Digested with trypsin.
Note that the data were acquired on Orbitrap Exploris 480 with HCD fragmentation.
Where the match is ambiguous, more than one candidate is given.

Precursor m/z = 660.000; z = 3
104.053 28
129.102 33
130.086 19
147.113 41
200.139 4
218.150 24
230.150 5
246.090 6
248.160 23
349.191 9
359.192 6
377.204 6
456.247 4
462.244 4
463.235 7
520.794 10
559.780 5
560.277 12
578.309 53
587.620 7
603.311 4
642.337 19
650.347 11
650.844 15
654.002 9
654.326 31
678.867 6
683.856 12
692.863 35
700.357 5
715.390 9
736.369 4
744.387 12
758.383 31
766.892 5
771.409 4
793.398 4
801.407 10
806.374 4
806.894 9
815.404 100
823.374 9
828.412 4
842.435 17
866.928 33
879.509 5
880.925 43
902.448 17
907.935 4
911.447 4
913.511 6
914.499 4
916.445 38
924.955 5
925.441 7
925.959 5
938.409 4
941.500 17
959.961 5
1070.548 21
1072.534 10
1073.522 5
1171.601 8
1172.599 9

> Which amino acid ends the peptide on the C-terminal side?
Lysine, i.e. K.

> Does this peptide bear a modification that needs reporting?
Nope.

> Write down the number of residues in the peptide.
Residues: 17.

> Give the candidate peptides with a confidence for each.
{"RLGVRESLEDQTMNMAK": 0.99}

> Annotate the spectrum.
immonium M 104.053, y1-18 129.102, y1-17 130.086, y1 147.113, y2-18 200.139, y2 218.150, int(MN) 246.090, y3 349.191, y4 463.235, b9^2+ 520.794, b10^2+ 578.309, b11^2+ 642.337, precursor-18^3+ 654.002, precursor-17^3+ 654.326, b12-18^2+ 683.856, b12^2+ 692.863, b13^2+ 758.383, b14-17^2+ 806.894, b14^2+ 815.404, y7 823.374, b15^2+ 880.925, y16-18^2+ 902.448, b16-17^2+ 907.935, y16^2+ 911.447, b16^2+ 916.445, y8 938.409
Likely also present: SIRDVEAAVETK, charge 2, m/z 659.35; its peaks: y2 248.160, y3 377.204, b6 700.357, b8 842.435, b9 941.500, b10 1070.548, b11 1171.601